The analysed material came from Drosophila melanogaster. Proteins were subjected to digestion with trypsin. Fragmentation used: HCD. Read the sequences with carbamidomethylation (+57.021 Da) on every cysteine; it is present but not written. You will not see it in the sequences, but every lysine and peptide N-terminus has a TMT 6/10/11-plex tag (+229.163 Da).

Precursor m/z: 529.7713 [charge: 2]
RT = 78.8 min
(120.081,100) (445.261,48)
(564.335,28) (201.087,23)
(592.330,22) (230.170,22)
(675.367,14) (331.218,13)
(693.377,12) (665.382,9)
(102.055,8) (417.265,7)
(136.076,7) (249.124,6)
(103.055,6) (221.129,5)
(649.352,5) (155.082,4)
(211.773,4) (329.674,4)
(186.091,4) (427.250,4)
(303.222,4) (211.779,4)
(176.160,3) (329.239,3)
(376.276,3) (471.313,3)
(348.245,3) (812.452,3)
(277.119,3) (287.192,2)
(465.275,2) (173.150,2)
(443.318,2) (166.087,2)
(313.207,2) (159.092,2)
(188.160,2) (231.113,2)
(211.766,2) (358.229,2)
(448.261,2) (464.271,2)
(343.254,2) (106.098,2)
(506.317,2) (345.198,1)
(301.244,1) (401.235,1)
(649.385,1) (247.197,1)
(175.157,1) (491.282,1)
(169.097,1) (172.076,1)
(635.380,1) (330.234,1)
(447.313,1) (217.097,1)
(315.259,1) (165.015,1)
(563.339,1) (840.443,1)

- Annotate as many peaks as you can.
  102.055 → imm E
120.081 → imm F
201.087 → y2-H2O
221.129 → int(FT-CO)
230.170 → intact tag
231.113 → int(FT-H2O)
249.124 → int(FT)
277.119 → int(FE)
303.222 → a1
331.218 → b1
417.265 → a2
427.250 → b2-H2O
445.261 → b2
564.335 → a3
592.330 → b3
665.382 → a4
675.367 → b4-H2O
693.377 → b4
812.452 → a5
840.443 → b5

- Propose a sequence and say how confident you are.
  {"TNFTFEA": "90%"}

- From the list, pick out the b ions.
  b1, b2, b3, b4 and b5.

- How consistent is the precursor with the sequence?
  Calc. m/z 529.7714, error -0.3 ppm.

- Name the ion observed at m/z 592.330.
  The signal at m/z 592.330 is annotated b3: the first 3 residues (TNF), charge 1+.